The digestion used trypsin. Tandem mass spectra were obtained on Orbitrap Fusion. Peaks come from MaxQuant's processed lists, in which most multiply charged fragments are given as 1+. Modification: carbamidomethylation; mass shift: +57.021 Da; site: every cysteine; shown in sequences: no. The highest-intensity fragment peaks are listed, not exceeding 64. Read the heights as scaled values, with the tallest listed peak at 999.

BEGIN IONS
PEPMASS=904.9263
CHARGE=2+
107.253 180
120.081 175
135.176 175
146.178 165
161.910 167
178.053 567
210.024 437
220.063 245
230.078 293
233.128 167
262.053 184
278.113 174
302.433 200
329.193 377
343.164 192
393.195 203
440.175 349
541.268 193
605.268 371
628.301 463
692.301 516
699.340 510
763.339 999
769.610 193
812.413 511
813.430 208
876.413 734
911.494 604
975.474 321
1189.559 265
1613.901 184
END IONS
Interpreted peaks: y3 = 393.195, y5 = 605.268, y6 = 692.301, y7 = 763.339, y8 = 876.413, y9 = 975.474, b3 = 230.078, b4 = 343.164, y3-CH4SO = 329.193, y5-CH4SO = 541.268, y6-CH4SO = 628.301, y7-CH4SO = 699.340, y9-CH4SO = 911.494, b5-NH3 = 440.175
Candidates: {"GGDLNYDVVIASPDAM[Oxidation]R": "99%"}
Mass error: -1.7 ppm
Matched intensity: 59%
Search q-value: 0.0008
Residues whose order the peaks leave open: G1-D3, N5-V8, P13-D14, A15-R17